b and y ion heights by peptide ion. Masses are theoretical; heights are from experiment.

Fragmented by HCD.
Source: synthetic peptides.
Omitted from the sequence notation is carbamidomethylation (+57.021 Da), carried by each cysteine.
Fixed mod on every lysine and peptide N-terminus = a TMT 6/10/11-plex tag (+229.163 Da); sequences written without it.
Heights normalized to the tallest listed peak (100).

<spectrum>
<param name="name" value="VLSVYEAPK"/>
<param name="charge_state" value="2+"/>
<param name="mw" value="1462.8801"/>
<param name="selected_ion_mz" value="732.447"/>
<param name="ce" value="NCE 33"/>
<mz>473.33 329.24 544.37 442.32 529.35 920.53 836.47 628.42 991.57 673.41 1022.57 791.49 1135.66 376.28 935.54</mz>
<y>100 62 45 38 36 34 33 31 27 21 19 18 17 12 10</y>
<label>"y2" "b1" "y3" "b2" "b3" "b6" "y5" "b4" "b7" "y4" "y7" "b5" "y8" "y1" "y6"</label>
</spectrum>

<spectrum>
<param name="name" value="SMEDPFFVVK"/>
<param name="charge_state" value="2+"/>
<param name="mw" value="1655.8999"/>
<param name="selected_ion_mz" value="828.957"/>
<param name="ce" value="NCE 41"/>
<mz>692.31 376.28 475.34 317.20 577.29 965.60 936.43 448.24 574.41 721.48 1083.50 789.37 1182.57 868.55 1080.63 1281.64</mz>
<y>100 41 29 28 23 19 17 16 15 11 11 7 4 3 1 1</y>
<label>"b4" "y1" "y2" "b1" "b3" "y6" "b6" "b2" "y3" "y4" "b7" "b5" "b8" "y5" "y7" "b9"</label>
</spectrum>

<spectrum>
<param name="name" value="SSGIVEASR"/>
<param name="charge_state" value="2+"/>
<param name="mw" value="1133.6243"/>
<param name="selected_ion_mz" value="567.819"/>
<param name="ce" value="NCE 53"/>
<mz>461.26 574.34 175.12 333.19 673.41 404.23 317.20 262.15 802.45 561.30 731.40 818.44</mz>
<y>100 75 71 32 20 18 14 11 7 4 3 2</y>
<label>"b3" "b4" "y1" "y3" "b5" "b2" "b1" "y2" "b6" "y5" "y7" "y8"</label>
</spectrum>

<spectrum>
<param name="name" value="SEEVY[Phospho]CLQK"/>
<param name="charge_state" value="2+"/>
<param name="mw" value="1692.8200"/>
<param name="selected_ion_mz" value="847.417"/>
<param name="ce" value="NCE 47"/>
<mz>575.29 446.24 376.28 317.20 674.36 504.33 617.42 917.39 777.45 1077.42 1020.48</mz>
<y>100 57 45 40 40 19 10 10 7 4 1</y>
<label>"b3" "b2" "y1" "b1" "b4" "y2" "y3" "b5" "y4" "b6" "y5"</label>
</spectrum>

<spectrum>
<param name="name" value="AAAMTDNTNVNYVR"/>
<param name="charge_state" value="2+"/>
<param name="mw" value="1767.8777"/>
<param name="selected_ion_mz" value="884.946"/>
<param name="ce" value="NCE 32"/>
<mz>301.21 372.24 443.28 175.12 790.40 574.32 675.37 551.29 274.19 437.25 865.45 650.36 764.40</mz>
<y>100 96 95 85 66 55 24 17 14 14 12 11 11</y>
<label>"b1" "b2" "b3" "y1" "b6" "b4" "b5" "y4" "y2" "y3" "y7" "y5" "y6"</label>
</spectrum>

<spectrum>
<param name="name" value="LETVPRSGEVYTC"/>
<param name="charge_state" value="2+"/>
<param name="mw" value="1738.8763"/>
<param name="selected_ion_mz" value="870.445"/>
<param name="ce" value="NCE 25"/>
<mz>781.42 672.41 472.30 280.10 343.25 730.90 1068.48 1268.59 179.05 599.84 1397.64 573.34 649.37 443.16 1297.73</mz>
<y>100 90 77 60 51 43 41 41 38 37 32 30 27 22 16</y>
<label>"b12++" "b4" "b2" "y2" "b1" "b11++" "y9" "y11" "y1" "b9++" "y12" "b3" "b10++" "y3" "b10"</label>
</spectrum>

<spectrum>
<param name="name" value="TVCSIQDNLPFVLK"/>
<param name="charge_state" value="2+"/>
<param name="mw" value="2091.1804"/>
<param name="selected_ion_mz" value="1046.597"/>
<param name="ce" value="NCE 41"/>
<mz>331.22 376.28 677.35 489.36 430.29 832.55 590.32 790.43 1033.52 1147.56 588.43 918.49 1260.65 735.50 945.63 1059.68 1174.70</mz>
<y>100 100 69 65 57 54 53 36 36 29 28 14 8 6 5 4 2</y>
<label>"b1" "y1" "b4" "y2" "b2" "y5" "b3" "b5" "b7" "b8" "y3" "b6" "b9" "y4" "y6" "y7" "y8"</label>
</spectrum>

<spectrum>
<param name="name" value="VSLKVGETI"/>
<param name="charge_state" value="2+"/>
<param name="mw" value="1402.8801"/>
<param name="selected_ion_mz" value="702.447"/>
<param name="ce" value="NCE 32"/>
<mz>586.38 636.90 329.24 493.34 443.81 1075.66 521.85 416.27 529.35 875.54 233.15 988.62 886.61 518.28 1171.75 132.10 985.68</mz>
<y>100 57 49 41 35 25 17 14 9 9 6 5 3 2 2 1 1</y>
<label>"b7++" "b8++" "b1" "b5++" "b4++" "y8" "b6++" "b2" "b3" "y6" "y2" "y7" "b4" "y5" "b7" "y1" "b5"</label>
</spectrum>

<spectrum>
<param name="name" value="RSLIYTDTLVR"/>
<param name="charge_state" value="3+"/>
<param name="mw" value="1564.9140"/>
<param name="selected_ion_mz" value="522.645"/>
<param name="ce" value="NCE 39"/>
<mz>539.81 175.12 488.32 704.39 590.33 867.46 603.35 590.83 237.16 293.70 431.77 350.24 646.87 699.47 193.64 387.27 586.39 274.19 482.29 696.41 473.30 980.54 1078.61 1180.66 862.53 386.27 1093.63 1179.66 194.14</mz>
<y>100 67 63 47 46 30 29 23 19 18 15 13 12 12 9 9 8 7 7 5 4 4 4 4 3 2 2 2 1</y>
<label>"b7++" "y1" "y4" "y6" "b8++" "y7" "y5" "y10++" "b2++" "b3++" "b5++" "b4++" "b9++" "b4" "b1++" "y3" "b3" "y2" "b6++" "b10++" "b2" "y8" "b7" "y10" "b5" "b1" "y9" "b8" "y3++"</label>
</spectrum>

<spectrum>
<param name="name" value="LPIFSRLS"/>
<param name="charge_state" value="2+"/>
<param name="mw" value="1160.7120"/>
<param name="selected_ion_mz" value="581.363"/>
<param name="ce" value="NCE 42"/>
<mz>343.25 819.47 553.39 472.30 700.46 609.34 462.27 440.31 787.49 722.42 219.13 375.24 528.84 106.05 943.59</mz>
<y>100 97 45 26 19 15 11 10 9 8 7 7 3 2 2</y>
<label>"b1" "y7" "b3" "b6++" "b4" "y5" "y4" "b2" "b5" "y6" "y2" "y3" "b7++" "y1" "b6"</label>
</spectrum>

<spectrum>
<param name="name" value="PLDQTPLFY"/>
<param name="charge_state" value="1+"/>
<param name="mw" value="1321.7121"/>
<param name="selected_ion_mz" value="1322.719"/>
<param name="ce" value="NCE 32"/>
<mz>555.33 784.44 683.39 994.58 1141.65 440.31 881.49 539.29 329.15 327.22 640.33</mz>
<y>100 86 63 25 21 15 5 4 3 1 1</y>
<label>"b3" "b5" "b4" "b7" "b8" "b2" "b6" "y4" "y2" "b1" "y5"</label>
</spectrum>

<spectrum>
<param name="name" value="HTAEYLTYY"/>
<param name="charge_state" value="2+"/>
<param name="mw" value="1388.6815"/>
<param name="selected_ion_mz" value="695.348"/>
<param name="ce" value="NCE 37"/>
<mz>668.36 831.42 334.68 416.21 539.31 367.23 468.28 944.50 345.14 182.08 1045.55 523.28 472.76</mz>
<y>100 55 34 23 21 16 14 14 10 6 3 2 1</y>
<label>"b4" "b5" "b4++" "b5++" "b3" "b1" "b2" "b6" "y2" "y1" "b7" "b7++" "b6++"</label>
</spectrum>

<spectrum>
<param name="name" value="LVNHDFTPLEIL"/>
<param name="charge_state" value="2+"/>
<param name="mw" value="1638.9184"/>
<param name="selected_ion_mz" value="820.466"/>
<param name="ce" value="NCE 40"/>
<mz>556.37 808.45 478.26 442.32 343.25 528.79 955.52 693.42 577.31 1056.57 132.10 245.19 633.86</mz>
<y>100 85 50 41 35 29 26 24 18 15 9 9 3</y>
<label>"b3" "b5" "b6++" "b2" "b1" "b7++" "b6" "b4" "b8++" "b7" "y1" "y2" "b9++"</label>
</spectrum>